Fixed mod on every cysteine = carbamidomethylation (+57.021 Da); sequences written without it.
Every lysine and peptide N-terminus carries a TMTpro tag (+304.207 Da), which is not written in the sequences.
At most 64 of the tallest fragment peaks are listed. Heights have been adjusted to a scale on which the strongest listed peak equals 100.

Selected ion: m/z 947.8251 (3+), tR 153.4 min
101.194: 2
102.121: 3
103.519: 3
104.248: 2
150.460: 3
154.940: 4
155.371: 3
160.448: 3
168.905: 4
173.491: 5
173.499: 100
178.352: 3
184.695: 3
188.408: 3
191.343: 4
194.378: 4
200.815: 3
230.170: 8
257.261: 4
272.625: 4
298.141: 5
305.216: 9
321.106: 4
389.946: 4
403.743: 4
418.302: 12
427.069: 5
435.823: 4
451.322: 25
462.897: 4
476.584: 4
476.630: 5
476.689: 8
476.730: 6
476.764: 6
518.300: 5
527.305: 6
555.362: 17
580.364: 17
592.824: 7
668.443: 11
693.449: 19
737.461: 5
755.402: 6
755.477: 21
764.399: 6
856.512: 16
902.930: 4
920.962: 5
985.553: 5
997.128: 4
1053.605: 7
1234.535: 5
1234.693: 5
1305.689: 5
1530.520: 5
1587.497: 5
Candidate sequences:
* LHISPSNMTNQNTNEYLEK: confident
Elemental formula: C110[13C]14H199N29[15N]4O40S; Bonds covered: 12 of 18; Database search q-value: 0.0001; Taxon: Mus musculus
Peak labels: {"305.22": "intact tag", "418.30": "b1+", "451.32": "y1+", "518.30": "b7-H2O++", "527.31": "b7++", "555.36": "b2+", "580.36": "y2+", "592.82": "b8++", "668.44": "b3+", "693.45": "y3+", "737.46": "b4-H2O+", "755.40": "b11-H2O++", "755.48": "b4+", "764.40": "b11++", "856.51": "y4+", "985.55": "y5+", "1053.61": "b7+"}

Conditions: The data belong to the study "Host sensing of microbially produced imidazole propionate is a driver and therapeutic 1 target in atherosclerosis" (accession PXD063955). Organism(s): Mus musculus. Protein cleavage by trypsin. Instrument used: Orbitrap Fusion. Fragmentation used: HCD.